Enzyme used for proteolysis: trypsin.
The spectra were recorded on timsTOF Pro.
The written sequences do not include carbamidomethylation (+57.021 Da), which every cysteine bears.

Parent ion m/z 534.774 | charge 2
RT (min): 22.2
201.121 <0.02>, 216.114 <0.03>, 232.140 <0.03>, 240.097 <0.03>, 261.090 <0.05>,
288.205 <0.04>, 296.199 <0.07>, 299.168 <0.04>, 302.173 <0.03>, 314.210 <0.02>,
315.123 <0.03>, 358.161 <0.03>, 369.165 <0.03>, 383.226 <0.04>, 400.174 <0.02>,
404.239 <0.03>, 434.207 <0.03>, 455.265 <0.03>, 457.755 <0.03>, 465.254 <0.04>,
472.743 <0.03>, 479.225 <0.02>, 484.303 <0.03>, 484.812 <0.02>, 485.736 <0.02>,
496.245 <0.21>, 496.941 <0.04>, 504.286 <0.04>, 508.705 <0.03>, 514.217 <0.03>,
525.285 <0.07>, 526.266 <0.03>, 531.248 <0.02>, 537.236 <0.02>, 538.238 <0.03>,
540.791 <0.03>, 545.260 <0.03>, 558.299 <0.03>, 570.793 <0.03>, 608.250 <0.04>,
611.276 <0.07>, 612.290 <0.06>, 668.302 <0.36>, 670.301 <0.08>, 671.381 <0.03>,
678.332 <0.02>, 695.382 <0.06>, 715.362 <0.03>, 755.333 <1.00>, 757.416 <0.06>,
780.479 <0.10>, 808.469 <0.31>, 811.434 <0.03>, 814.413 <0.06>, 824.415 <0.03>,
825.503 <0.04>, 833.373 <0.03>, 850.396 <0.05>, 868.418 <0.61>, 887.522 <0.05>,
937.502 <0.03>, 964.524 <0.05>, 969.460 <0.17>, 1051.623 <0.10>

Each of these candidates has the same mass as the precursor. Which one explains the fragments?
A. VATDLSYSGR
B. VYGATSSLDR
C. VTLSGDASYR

C fits best.

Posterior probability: 0.90
Peak identities: 755.333 (y7), 868.418 (y8), 668.302 (y6), 496.245 (y4), 969.460 (y9), 611.276 (y5), 296.199 (b3-H2O), 850.396 (y8-H2O), 383.226 (b4-H2O), 369.165 (y7-H2O 2+), 302.173 (internal-TLS), 526.266 (prec-NH3 2+), 201.121 (b2), 314.210 (b3), 479.225 (y4-NH3)